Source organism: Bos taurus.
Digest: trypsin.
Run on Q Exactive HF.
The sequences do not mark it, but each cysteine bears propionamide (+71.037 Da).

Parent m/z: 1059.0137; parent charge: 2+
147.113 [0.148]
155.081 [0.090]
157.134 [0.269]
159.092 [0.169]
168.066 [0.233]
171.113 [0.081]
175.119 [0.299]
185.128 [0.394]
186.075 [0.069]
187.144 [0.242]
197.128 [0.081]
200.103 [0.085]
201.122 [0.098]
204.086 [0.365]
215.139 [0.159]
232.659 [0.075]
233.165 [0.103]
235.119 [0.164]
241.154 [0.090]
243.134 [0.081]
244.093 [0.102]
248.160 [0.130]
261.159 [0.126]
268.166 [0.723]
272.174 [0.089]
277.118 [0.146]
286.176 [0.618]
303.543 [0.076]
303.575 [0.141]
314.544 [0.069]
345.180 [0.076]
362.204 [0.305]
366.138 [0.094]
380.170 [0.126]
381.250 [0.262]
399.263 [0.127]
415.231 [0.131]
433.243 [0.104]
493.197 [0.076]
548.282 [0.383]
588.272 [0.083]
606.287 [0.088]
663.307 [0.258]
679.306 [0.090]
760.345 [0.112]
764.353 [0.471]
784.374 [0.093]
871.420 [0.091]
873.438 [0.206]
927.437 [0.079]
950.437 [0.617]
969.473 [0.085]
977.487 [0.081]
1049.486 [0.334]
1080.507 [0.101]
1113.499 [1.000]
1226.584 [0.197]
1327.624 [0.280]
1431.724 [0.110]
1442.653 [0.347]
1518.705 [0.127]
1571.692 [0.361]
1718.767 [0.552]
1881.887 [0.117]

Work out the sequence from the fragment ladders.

Precursor: m/z 1059.0137; charge: 2+; neutral mass: 2116.013 Da.

y series, read from the C-terminus, beginning at water plus a proton (19.018):
y1 147.113: +128.095 = K
y2 248.160: +101.047 = T
y3 362.204: +114.044 = N
y4 548.282: +186.078 = W
y5 663.307: +115.025 = D
y6 764.353: +101.046 = T
y7 950.437: +186.084 = W
y8 1113.499: +163.062 = Y
y9 1226.584: +113.085 = L/I
y10 1327.624: +101.040 = T
y11 1442.653: +115.029 = D
y12 1571.692: +129.039 = E
y13 1718.767: +147.075 = F
Last y ion to whole peptide (MH+): 398.25 = unidentified residues

Beginning at a proton (1.007), read the b ions from the N-terminus:
b2 185.128: +184.121 = a gap that fits A + L/I (order open)
b3 286.176: +101.048 = T
b4 399.263: +113.087 = L/I

From these steps alone: (184.121 Da)TLFEDTLYWTDWNTK. Each L may be isoleucine.

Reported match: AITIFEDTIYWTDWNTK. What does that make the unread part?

184.121 Da is AI, whose residues add up to 184.121.
Its calculated mass is 2116.015 Da, and the precursor gives 2116.013.

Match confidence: 0.99
Identified fragments: y1 at 147.113, a2 at 157.134, immonium W at 159.092, b2 at 185.128, internal IT-CO at 187.144, internal IT-H2O at 197.128, internal IT at 215.139, internal IF-CO at 233.165, y2 at 248.160, internal IF at 261.159, b3-H2O at 268.166, internal FE at 277.118, b3 at 286.176, y3-NH3 at 345.180, y3 at 362.204, b4-H2O at 381.250, b4 at 399.263, y4 at 548.282, y5 at 663.307, y6 at 764.353, b8-H2O at 873.438, y7 at 950.437, y8 at 1113.499, y9 at 1226.584, y10 at 1327.624, y11 at 1442.653, y12 at 1571.692, y13 at 1718.767